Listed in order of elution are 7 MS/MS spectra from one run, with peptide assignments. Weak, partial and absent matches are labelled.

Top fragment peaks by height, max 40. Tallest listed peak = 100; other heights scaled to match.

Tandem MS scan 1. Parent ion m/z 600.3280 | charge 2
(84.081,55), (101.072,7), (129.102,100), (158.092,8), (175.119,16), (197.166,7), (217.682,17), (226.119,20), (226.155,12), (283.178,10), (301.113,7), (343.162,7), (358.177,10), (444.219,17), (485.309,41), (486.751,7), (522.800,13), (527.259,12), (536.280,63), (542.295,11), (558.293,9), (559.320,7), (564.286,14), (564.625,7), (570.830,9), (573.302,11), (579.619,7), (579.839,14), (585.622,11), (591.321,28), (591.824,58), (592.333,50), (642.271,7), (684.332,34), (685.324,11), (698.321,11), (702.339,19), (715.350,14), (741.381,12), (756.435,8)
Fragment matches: 84.081 imm(K-NH3); 101.072 imm(Q); 129.102 y1-H2O; 358.177 b6^2+; 444.219 b4; 485.309 y4; 591.321 prec-H2O^2+; 698.321 b6-NH3; 715.350 b6; 756.435 y6
Plausible peptides: {"RTADRDPQLK": "about even, 60%"}

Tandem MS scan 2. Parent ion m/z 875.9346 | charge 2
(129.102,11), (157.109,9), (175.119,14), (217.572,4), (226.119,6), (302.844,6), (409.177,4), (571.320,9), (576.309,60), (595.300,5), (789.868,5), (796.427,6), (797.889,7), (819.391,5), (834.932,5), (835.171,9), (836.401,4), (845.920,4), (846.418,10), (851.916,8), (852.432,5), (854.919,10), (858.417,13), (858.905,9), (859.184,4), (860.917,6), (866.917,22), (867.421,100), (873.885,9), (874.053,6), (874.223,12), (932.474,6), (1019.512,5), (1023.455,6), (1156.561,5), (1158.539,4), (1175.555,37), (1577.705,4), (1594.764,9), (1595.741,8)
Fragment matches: 157.109 y1-H2O; 175.119 y1; 576.309 y6; 595.300 b4; 797.889 y14^2+; 819.391 b6; 867.421 prec-NH3^2+; 932.474 b7; 1019.512 y10; 1156.561 y11; 1158.539 b9-NH3; 1175.555 b9; 1594.764 y14
Plausible peptides: {"RQFYHSIQDLSGGSR": "almost certain, 99%"}

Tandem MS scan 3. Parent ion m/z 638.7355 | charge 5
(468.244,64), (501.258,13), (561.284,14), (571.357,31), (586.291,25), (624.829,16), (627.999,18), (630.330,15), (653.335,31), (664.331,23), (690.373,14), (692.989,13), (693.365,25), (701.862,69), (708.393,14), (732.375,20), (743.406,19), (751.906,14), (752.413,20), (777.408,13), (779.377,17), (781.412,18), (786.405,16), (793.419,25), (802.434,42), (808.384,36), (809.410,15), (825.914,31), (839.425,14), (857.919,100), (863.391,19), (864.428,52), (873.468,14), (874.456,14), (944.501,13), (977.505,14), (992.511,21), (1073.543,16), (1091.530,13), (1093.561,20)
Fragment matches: 468.244 y14^3+; 571.357 y5; 624.829 y12^2+; 653.335 y13^2+; 701.862 y14^2+; 708.393 b12^2+; 743.406 b13-NH3^2+; 751.906 b13^2+; 752.413 b13^2+ isotope; 793.419 b14-H2O^2+; 802.434 b14^2+; 944.501 y19^2+
Plausible peptides: {"TSDKPLMYRLPLSTPSPGNGSQGPHPLVSR": "highly likely, 90%"}

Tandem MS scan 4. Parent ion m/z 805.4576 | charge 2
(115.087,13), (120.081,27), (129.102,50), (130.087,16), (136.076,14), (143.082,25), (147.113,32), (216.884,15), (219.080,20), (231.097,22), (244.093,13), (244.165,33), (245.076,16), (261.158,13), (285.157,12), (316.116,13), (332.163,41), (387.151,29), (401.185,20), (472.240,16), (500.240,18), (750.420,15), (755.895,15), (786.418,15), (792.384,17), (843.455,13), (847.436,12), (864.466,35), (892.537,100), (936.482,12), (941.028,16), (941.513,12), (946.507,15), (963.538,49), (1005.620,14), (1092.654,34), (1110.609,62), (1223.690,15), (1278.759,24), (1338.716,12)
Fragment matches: 129.102 y1-H2O; 130.087 y1-NH3; 147.113 y1; 219.080 b2; 332.163 b3; 401.185 b4-H2O; 892.537 y8; 1005.620 y9; 1092.654 y10; 1278.759 y12
Plausible peptides: {"M[Oxidation]AISVSLPPLRQPGK": "highly likely, 90%"}
Likely co-fragmented peptide: AAEDLFVNIRGYNK (2+), giving 143.082 b2; 261.158 y2; 387.151 b4; 864.466 y7; 963.538 y8; 1110.609 y9; 1223.690 y10; 1338.716 y11

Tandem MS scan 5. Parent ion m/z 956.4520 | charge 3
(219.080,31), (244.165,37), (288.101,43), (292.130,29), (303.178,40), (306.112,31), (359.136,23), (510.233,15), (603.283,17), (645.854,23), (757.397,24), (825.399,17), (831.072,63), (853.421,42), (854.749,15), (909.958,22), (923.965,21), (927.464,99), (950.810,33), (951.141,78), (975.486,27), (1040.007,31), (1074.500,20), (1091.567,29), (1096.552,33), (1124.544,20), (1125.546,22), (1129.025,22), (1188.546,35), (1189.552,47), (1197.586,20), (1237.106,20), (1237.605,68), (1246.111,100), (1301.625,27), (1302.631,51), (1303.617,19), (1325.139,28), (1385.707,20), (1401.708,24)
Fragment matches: 219.080 b2; 288.101 b3-H2O; 306.112 b3; 359.136 b4-H2O; 645.854 y10^2+; 853.421 y14^2+; 854.749 y22^3+; 909.958 y15^2+; 975.486 y16^2+; 1040.007 y17^2+; 1096.552 y18^2+; 1197.586 y20^2+; 1237.106 y21-H2O^2+; 1246.111 y21^2+; 1325.139 y23^2+
Plausible peptides: {"SMSAPSDLEMIGNEDLEFTRANQRR": "highly likely, 90%"}

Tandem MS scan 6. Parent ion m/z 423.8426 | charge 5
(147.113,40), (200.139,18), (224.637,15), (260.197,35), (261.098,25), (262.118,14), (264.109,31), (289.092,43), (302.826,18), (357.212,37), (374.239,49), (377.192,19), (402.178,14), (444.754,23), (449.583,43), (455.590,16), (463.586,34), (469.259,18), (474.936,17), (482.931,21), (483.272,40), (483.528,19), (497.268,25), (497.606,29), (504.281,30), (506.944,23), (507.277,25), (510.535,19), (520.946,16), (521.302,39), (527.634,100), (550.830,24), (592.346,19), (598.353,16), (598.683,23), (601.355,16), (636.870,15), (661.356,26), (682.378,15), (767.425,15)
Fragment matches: 147.113 y1; 260.197 y2; 357.212 y3-NH3; 374.239 y3; 474.936 b12^3+; 504.281 y4-NH3; 527.634 y13^3+; 592.346 y5; 598.353 y15^3+; 598.683 y15^3+ isotope; 682.378 y11-NH3^2+
Plausible peptides: {"NAHLVSLRRFLDTAFNLK": "highly likely, 90%"}

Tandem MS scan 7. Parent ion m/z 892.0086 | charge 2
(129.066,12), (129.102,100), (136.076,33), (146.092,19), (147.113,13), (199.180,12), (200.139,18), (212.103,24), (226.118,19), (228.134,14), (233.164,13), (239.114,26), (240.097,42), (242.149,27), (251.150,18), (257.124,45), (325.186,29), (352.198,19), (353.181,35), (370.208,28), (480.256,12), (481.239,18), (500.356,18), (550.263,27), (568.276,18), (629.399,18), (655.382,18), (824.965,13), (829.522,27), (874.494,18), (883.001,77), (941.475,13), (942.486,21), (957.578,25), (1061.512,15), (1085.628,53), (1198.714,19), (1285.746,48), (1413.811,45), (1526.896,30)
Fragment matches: 239.114 b2-H2O; 240.097 b2-NH3; 242.149 QI internal; 257.124 b2; 352.198 b3-H2O; 353.181 b3-NH3; 370.208 b3; 480.256 b4-H2O; 481.239 b4-NH3; 500.356 y4; 568.276 b5-NH3; 629.399 y5; 829.522 y7; 883.001 prec-H2O^2+; 957.578 y8; 1085.628 y9; 1198.714 y10; 1285.746 y11; 1413.811 y12; 1526.896 y13
Plausible peptides: {"QQIQSIQQSIERLLV": "almost certain, 99%"}

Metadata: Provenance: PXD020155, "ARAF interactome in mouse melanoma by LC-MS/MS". In terms of species, the sample is from Mus musculus. Enzymatic digestion was performed using trypsin. The mass spectrometer used was Q Exactive HF-X, with HCD as the fragmentation method.